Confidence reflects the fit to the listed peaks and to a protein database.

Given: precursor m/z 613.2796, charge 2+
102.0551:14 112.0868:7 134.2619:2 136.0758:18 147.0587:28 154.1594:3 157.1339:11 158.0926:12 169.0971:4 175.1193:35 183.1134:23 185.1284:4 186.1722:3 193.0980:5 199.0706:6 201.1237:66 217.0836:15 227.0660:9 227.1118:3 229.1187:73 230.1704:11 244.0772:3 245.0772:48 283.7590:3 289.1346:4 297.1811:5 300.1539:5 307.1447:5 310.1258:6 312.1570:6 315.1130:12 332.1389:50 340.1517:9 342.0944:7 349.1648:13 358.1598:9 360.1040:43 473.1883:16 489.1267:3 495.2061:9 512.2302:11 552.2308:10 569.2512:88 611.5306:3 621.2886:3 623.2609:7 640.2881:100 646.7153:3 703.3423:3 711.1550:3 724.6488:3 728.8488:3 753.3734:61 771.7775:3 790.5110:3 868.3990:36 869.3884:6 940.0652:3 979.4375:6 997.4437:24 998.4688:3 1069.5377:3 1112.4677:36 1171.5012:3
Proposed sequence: LDEDLAGYC[+71.0371]R (very high, 99%)
Modified residues: propionamide on C9 | Chemical formula: C51H80N14O19S | Calculated monoisotopic mass: 1224.5445 Da | Precursor error: +0.1 ppm | Matched intensity: 82% | Protein match: 2',3'-cyclic-nucleotide 3'-phosphodiesterase (Cnp, P16330) | Position in protein: 103-112 | Taxon: Mus musculus | Observed mass: 1224.545 Da | Order not shown by the fragments: none
Fragment matches:
E immonium: 102.0551
R-NH3 immonium: 112.0868
Y immonium: 136.0758
int LA-CO: 157.1339
y1-NH3: 158.0926
y1: 175.1193
int LA: 185.1284
a2: 201.1237
int DE-CO: 217.0836
int DE-H2O: 227.0660
b2: 229.1187
int DE: 245.0772
int DLA: 300.1539
y2-NH3: 332.1389
b3-H2O: 340.1517
int DED-H2O: 342.0944
y2: 349.1648
b3: 358.1598
int DED: 360.1040
b4: 473.1883
y3-NH3: 495.2061
y3: 512.2302
y4: 569.2512
y5-NH3: 623.2609
y5: 640.2881
y6: 753.3734
y7: 868.3990
y8-H2O: 979.4375
y8: 997.4437
y9: 1112.4677

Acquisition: Biological source: Mus musculus. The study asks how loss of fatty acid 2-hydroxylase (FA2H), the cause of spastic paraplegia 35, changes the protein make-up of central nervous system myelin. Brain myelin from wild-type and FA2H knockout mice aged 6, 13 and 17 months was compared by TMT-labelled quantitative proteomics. Myelin purified from brain by sucrose gradient; acetone precipitation, DTT reduction, acrylamide alkylation, trypsin digestion, TMTsixplex labelling, OFFGEL fractionation (12 fractions), StageTip desalting; Easy-nLC C18 60 min gradient, Orbitrap Velos HCD top10. Experimental condition: material: brain myelin; mixed conditions: wild type and FA2H knockout at 6, 13 and 17 months. The protease here was trypsin. Acquisition instrument: LTQ Orbitrap Velos. Processing: isotope clusters collapsed and converted to charge 1; other peaks left as measured.